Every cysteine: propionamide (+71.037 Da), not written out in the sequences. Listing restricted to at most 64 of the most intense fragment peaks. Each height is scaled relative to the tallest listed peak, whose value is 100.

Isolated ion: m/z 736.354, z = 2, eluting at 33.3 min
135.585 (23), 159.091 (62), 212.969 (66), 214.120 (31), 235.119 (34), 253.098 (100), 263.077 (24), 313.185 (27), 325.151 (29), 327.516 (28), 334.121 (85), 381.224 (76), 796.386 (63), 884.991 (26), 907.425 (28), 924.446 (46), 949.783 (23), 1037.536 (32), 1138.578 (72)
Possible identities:
  WM[Oxidation]TIQSAEQPHK | 90%
Mods: oxidation on M2 | Formula: C64H98N18O20S | Explained intensity: 57% | Backbone bonds with an ion: 5 of 11 | Stretches of unproven order: W1-M2, S6-Q9, P10-K12
Annotation:
ion	m/z
imm W	159.091
int(PH)	235.119
b2	334.121
y3	381.224
y7	796.386
y8-NH3	907.425
y8	924.446
y9	1037.536
y10	1138.578

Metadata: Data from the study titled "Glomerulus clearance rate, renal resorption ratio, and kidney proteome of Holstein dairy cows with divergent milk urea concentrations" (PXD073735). The material is from Bos taurus. Recorded for this sample: strain: German Holstein; material: kidney cortex and medulla; medium: total mixed ration, 15% crude protein. Protease: trypsin. The mass spectrometer used for acquisition was Q Exactive HF.